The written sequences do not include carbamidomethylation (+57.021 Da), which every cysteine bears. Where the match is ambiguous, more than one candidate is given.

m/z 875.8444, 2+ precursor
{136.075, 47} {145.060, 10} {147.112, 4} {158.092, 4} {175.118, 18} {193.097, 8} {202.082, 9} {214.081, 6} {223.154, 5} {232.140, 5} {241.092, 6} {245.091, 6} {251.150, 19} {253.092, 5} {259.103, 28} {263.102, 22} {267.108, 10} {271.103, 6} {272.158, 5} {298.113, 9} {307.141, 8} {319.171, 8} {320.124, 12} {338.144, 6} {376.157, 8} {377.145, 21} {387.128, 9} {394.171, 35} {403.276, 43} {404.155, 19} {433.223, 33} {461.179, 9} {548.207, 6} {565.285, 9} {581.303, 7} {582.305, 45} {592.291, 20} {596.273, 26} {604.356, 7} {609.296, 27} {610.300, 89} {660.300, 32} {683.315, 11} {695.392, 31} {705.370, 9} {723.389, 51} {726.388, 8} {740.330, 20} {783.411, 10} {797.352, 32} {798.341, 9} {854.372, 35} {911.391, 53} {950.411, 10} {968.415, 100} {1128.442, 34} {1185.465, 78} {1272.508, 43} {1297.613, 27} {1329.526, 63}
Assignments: 175.12 = y1; 232.14 = y2; 319.17 = y3; 596.27 = y6; 683.32 = y7; 740.33 = y8; 797.35 = y9; 854.37 = y10; 911.39 = y11; 968.42 = y12; 1128.44 = y13; 1185.47 = y14; 1272.51 = y15; 1329.53 = y16; 145.06 = b2; 202.08 = b3; 259.10 = b4; 158.09 = y1-NH3; 950.41 = y12-H2O; 241.09 = b4-H2O; 404.16 = b5-H2O; 461.18 = b6-H2O; 548.21 = b7-H2O; 136.08 = immonium Y
Peptide: SGGGYGSGCGGGGGSYGGSGR, 99%
Modifications: only the fixed ones
Molecular formula: C67H99N25O29S
Monoisotopic mass: 1749.6761 Da
Error: -1.1 ppm
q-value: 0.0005
Organism: Homo sapiens
Precursor neutral mass: 1749.674 Da
Order not fixed by the main ion series: S1-G2, Y16-G18

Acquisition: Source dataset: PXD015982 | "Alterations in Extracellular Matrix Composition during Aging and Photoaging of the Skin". The sample was prepared from Homo sapiens. Sample details: material: skin, hip. The proteins were cleaved with trypsin. Instrument: LTQ Orbitrap Velos.